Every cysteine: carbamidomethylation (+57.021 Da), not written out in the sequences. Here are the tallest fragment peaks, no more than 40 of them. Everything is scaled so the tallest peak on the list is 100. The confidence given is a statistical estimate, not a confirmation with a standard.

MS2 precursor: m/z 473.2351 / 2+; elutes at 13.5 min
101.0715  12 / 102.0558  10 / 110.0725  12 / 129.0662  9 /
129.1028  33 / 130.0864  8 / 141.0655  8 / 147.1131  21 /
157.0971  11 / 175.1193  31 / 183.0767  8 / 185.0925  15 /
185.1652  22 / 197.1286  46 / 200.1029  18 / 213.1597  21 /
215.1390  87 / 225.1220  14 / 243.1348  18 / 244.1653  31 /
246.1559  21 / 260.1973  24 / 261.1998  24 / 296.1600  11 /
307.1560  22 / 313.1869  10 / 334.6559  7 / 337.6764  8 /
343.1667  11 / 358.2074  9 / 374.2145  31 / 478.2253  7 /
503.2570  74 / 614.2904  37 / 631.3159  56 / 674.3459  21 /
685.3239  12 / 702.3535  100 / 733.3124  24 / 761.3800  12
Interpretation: SPSPVSSER
P(correct): 90%
Elemental formula: C38H64N12O16
Theoretical neutral mass: 944.4563 Da
Cleavages seen: 4 of 8
Fragment ions:
101.0715  12 [n/a] / 102.0558  10 [imm(E)] / 110.0725  12 [n/a] / 129.0662  9 [n/a] /
129.1028  33 [n/a] / 130.0864  8 [n/a] / 141.0655  8 [n/a] / 147.1131  21 [n/a] /
157.0971  11 [a2] / 175.1193  31 [y1] / 183.0767  8 [n/a] / 185.0925  15 [b2] /
185.1652  22 [n/a] / 197.1286  46 [n/a] / 200.1029  18 [n/a] / 213.1597  21 [n/a] /
215.1390  87 [n/a] / 225.1220  14 [n/a] / 243.1348  18 [n/a] / 244.1653  31 [n/a] /
246.1559  21 [n/a] / 260.1973  24 [n/a] / 261.1998  24 [n/a] / 296.1600  11 [n/a] /
307.1560  22 [n/a] / 313.1869  10 [n/a] / 334.6559  7 [n/a] / 337.6764  8 [y6++] /
343.1667  11 [n/a] / 358.2074  9 [n/a] / 374.2145  31 [n/a] / 478.2253  7 [y4] /
503.2570  74 [n/a] / 614.2904  37 [n/a] / 631.3159  56 [n/a] / 674.3459  21 [y6] /
685.3239  12 [n/a] / 702.3535  100 [n/a] / 733.3124  24 [n/a] / 761.3800  12 [y7]

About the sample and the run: Sampled organism(s): Homo sapiens. Recorded for this sample: run type: pooled QC; method: Q Exactive HF-X, label-free data-dependent acquisition, unfractionated. enzyme=trypsin. Fragmentation type: HCD.